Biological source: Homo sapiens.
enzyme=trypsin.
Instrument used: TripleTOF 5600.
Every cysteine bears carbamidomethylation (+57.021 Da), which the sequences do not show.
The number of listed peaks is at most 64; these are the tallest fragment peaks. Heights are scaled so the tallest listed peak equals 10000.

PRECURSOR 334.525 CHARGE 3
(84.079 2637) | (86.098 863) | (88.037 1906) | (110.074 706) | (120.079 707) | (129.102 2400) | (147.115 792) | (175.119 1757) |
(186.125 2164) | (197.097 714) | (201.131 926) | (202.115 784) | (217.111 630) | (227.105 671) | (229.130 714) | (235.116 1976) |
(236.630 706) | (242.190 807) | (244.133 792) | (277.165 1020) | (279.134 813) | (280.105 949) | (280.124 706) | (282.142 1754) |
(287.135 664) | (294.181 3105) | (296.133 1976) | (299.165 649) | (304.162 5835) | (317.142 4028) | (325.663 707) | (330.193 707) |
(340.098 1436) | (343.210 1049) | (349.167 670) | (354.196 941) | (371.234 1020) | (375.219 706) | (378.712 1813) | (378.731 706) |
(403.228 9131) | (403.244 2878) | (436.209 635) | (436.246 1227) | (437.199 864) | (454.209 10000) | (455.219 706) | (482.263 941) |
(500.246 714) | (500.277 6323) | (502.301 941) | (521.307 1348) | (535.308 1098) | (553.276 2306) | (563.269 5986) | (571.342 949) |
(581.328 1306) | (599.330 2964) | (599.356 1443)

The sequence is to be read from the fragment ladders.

Neutral precursor mass: 1000.553 Da, from m/z 334.525 at charge 3+.

y series, read from the C-terminus, beginning at water plus a proton (19.018):
y1 175.119: +156.101 = R
y2 304.162: +129.043 = E
y3 403.228: +99.066 = V
y4 502.301: +99.073 = V
The gap from the last y ion to the whole peptide (MH+) is 499.26, which corresponds to a gap (residues unknown)

b series (read from the N-terminus; start 1.007, a proton):
b2 242.190: +241.183 = a mass that would fit K + L/I
b3 371.234: +129.044 = E
b4 500.277: +129.043 = E
b5 599.330: +99.053 = V
From the last b ion to the whole peptide (MH+ - H2O): 384.22 = a gap (residues unknown)

From these steps alone: [gap 241.183]EEVVER.

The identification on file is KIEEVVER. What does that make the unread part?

KI weighs 241.179, for the gap of 241.183.
The peptide's calculated mass is 1000.555 Da.

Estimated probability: 99%
Peak labels: 86.10: L/I immonium, 175.12: y1+, 202.12: y3++, 242.19: b2+, 287.14: y2-NH3+, 304.16: y2+, 354.20: b3-NH3+, 371.23: b3+, 403.23: y3+, 482.26: b4-H2O+, 500.28: b4+, 502.30: y4+, 571.34: a5+, 581.33: b5-H2O+, 599.33: b5+